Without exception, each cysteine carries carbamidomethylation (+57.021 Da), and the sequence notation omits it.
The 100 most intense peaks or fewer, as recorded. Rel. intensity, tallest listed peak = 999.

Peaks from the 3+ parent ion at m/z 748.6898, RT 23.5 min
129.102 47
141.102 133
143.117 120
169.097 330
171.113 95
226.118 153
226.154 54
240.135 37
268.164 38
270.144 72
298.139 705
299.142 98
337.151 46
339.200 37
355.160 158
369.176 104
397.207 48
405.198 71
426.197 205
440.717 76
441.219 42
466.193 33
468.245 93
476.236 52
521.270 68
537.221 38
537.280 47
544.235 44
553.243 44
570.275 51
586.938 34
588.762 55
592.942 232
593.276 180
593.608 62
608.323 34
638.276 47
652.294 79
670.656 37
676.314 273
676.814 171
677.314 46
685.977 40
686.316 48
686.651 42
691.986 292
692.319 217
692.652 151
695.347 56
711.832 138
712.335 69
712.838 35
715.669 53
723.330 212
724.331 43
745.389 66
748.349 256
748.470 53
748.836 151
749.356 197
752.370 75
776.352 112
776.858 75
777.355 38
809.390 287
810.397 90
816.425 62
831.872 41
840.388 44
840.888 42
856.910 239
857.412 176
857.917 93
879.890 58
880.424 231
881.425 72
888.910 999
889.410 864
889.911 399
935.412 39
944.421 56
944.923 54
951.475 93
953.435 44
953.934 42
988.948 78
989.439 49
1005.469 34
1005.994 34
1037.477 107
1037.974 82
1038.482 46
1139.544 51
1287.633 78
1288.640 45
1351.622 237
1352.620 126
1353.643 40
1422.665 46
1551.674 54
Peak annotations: 141.102 AP-CO internal, 143.117 a_2, 169.097 AP internal, 171.113 b_2, 226.118 PQ internal, 240.135 APA internal, 268.164 b_3, 298.139 PAE internal, 299.142 PAE internal isotope, 337.151 EPQ-H2O internal, 339.200 b_4, 355.160 EPQ internal, 369.176 APAE internal, 405.198 y_8++, 426.197 AEPQ internal, 440.717 y_9++, 441.219 y_9++ isotope, 468.245 b_5, 476.236 y_10++, 537.280 y_4, 570.275 y_12++, 608.323 y_5, 638.276 PQEAPD internal, 652.294 PAEPQE internal, 676.314 y_14++, 676.814 y_14++ isotope, 677.314 y_14++ 2nd isotope, 691.986 y_21+++, 692.319 y_21+++ isotope, 692.652 y_21+++ 2nd isotope, 695.347 y_6, 711.832 y_15++, 712.335 y_15++ isotope, 712.838 y_15++ 2nd isotope, 715.669 y_22+++, 745.389 y_8-CH4SO, 752.370 y_7, 776.352 y_16++, 776.858 y_16++ isotope, 777.355 y_16++ 2nd isotope, 809.390 y_8, 810.397 y_8 isotope, 816.425 y_9-CH4SO, 831.872 y_17-NH3++, 840.388 y_17++, 840.888 y_17++ isotope, 856.910 y_18-CH4SO++, 857.412 y_18-CH4SO++ isotope, 857.917 y_18-CH4SO++ 2nd isotope, 880.424 y_9, 881.425 y_9 isotope, 888.910 y_18++, 889.410 y_18++ isotope, 889.911 y_18++ 2nd isotope, 944.421 y_19-H2O++, 944.923 y_19-H2O++ isotope, 951.475 y_10, 953.435 y_19++, 953.934 y_19++ isotope, 988.948 y_20++, 1037.477 y_21++, 1037.974 y_21++ isotope, 1038.482 y_21++ 2nd isotope, 1139.544 y_12, 1287.633 y_14-CH4SO, 1288.640 y_14-CH4SO isotope, 1351.622 y_14, 1352.620 y_14 isotope, 1422.665 y_15
Proposed peptides:
  VAPAEPQEAPDSTAAGGSASKRM(ox) - almost certain
Formula: C91H150N28O36S
Calculated monoisotopic mass: 2243.0488 Da
Bond coverage: 17 of 22
Protein: Triokinase/FMN cyclase (TKFC, Q3LXA3)
Position in protein: 352-374
Neutral mass: 2243.048 Da

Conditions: Organism(s): Homo sapiens. Ion dissociation was performed by HCD.